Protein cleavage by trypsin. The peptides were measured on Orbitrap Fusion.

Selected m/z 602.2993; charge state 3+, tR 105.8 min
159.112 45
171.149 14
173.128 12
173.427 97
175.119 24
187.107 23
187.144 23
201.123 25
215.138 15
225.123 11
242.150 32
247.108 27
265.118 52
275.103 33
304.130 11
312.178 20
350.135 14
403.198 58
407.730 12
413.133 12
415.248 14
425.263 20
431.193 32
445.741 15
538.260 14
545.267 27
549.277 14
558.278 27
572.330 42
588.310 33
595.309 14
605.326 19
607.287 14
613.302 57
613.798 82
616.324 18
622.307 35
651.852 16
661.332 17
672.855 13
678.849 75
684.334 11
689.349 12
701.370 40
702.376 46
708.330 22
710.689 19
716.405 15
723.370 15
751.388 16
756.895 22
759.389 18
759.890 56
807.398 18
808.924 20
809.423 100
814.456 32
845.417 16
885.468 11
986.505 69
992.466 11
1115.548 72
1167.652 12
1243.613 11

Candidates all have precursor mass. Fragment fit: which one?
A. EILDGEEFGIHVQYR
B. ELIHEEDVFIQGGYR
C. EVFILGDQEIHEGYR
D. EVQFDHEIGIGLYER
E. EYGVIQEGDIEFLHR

E; EYGVIQEGDIEFLHR. Matched b and y ions by option: 2 for A, 3 for B, 1 for C, 2 for D and 15 for E.

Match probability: 99%
Ion assignments: 175.119 (y(1)); 242.150 (int. IQ); 265.118 (a(2)); 275.103 (b(2)-H2O); 312.178 (y(2)); 350.135 (b(3)); 407.730 (y(6)²⁺); 425.263 (y(3)); 431.193 (b(4)-H2O); 549.277 (y(9)-H2O²⁺); 558.278 (y(9)²⁺); 572.330 (y(4)); 613.302 (y(10)-H2O²⁺); 613.798 (y(10)-NH3²⁺); 622.307 (y(10)²⁺); 678.849 (y(11)²⁺); 701.370 (y(5)); 756.895 (y(13)²⁺); 814.456 (y(6)); 986.505 (y(8)); 1115.548 (y(9)); 1243.613 (y(10))